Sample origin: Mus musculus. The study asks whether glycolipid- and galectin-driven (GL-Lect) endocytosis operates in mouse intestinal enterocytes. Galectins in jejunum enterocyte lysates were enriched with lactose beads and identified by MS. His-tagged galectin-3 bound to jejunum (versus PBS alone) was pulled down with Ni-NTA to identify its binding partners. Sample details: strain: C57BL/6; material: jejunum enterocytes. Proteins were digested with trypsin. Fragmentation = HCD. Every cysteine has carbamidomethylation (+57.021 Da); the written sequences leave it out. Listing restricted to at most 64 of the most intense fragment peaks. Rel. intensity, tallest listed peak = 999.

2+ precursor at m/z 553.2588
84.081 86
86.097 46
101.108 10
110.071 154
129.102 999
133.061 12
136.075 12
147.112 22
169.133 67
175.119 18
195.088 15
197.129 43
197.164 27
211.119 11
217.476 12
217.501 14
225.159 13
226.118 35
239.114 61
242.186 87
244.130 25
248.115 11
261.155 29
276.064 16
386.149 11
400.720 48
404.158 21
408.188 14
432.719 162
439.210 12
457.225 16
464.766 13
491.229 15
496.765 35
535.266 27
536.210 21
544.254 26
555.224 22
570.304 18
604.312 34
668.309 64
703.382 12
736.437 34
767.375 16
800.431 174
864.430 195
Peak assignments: y1 +N at 133.061 | y2 +K at 261.155 | y4 +CD at 536.210 | b2 +HT at 239.114 | b4 +AF at 457.225 | b5 +I at 570.304 | y2-NH3 at 244.130 | b4-H2O at 439.210 | a2 at 211.119 | prec-H2O++ at 544.254 | imm K-NH3 at 84.081 | imm L/I at 86.097 | imm K at 101.108 | imm H at 110.071
Rank 1: HTAFICDKN
Probability: 0.99
Calculated mass: 1104.5022 Da | Share of listed intensity explained: 19% | From protein: Phosphopantothenate--cysteine ligase (Ppcs, Q8VDG5) | Position in protein: 303-311